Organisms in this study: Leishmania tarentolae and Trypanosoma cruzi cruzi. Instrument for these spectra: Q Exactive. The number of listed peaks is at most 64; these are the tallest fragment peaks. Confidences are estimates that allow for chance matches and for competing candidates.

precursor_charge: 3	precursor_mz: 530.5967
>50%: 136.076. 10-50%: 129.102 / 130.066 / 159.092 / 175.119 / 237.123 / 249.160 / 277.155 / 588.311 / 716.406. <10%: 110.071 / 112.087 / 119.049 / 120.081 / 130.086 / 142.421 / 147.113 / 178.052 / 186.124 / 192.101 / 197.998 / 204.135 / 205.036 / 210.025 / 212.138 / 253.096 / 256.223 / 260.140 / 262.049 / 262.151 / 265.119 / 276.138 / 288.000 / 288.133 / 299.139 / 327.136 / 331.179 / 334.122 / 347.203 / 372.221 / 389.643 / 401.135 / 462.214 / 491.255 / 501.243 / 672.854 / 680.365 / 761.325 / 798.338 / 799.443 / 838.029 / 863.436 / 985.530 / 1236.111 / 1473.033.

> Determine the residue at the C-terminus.
R, that is, arginine.

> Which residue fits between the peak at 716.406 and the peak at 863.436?
Observed 147.030, residue mass 147.035, matched to methionine (M) with oxidation.

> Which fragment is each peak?
175.119,y(1) +R
347.203,y(3) +AT
491.255,y(5) +GS
588.311,y(6) +P
716.406,y(7) +K
863.436,y(8) +M(ox)
277.155,b(2) +IY
799.443,y(8)-CH4SO
985.530,y(9)-CH4SO
249.160,a(2)
237.123,int(YT-CO)
260.140,int(TW-CO)
265.119,int(YT)
276.138,int(M(ox)K)
288.133,int(TW)
299.139,int(YY-CO)
327.136,int(YY)
334.122,int(WM(ox))
462.214,int(WM(ox)K)
112.087,immonium R-NH3
136.076,immonium Y
159.092,immonium W

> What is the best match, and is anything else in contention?
IYYTWM(ox)KPGSATR (almost certain, 99%)

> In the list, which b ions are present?
b2.

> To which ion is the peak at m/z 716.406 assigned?
The ion y(7) accounts for m/z 716.406: the last 7 residues (KPGSATR), charge 1+.

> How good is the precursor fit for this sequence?
The m/z calculates to 530.5975, so the error is -1.6 ppm.

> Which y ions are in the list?
y1, y3, y5, y6, y7 and y8.